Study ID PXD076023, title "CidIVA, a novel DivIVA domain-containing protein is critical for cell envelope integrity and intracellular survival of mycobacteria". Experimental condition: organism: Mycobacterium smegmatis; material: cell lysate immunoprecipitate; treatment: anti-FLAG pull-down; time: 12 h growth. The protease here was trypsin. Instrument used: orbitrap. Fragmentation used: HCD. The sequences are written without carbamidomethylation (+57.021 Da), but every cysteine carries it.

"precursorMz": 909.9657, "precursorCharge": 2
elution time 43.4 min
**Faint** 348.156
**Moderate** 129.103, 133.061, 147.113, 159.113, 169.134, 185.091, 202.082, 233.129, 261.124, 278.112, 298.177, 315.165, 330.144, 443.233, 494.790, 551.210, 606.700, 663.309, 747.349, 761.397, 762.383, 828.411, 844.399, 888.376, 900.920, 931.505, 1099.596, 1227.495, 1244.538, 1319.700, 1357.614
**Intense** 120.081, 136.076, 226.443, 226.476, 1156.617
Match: SNLANYGPAGIGDIDITK, fairly confident, 90%
Mods: none
Calculated monoisotopic mass: 1817.9159 Da
Mass error: +0.5 ppm
Backbone bonds with an ion: 7 of 17
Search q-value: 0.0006
Measured neutral mass: 1817.917 Da
Ion assignments: y_1-H2O = 129.103, Y immonium = 136.076, y_1 = 147.113, b_2 = 202.082, b_3 = 315.165, b_6 = 663.309, y_7 = 761.397, y_9 = 931.505, y_11 = 1099.596, y_12 = 1156.617